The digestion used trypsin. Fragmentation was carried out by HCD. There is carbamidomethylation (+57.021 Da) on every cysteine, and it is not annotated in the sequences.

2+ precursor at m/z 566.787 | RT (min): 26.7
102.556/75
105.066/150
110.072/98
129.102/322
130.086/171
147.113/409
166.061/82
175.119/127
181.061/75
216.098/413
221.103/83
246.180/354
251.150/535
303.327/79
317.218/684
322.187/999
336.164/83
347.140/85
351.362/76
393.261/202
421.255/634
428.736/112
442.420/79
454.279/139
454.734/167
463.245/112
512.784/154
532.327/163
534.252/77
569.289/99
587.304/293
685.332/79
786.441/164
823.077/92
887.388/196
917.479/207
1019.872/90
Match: SQMAKPEDVK (confidence 99%)
Share of listed intensity explained: 34%
Bonds covered: 5 of 9
Measured neutral mass: 1131.559 Da
Stretches of unproven order: S1-Q2, A4-K5, P6-D8
Peak assignments: y_1 (147.113); y_2 (246.180); y_5 (587.304); y_7 (786.441); y_8 (917.479); b_2 (216.098); b_3 (347.140); b_8 (887.388); y_1-H2O (129.102); y_1-NH3 (130.086); y_5-H2O (569.289)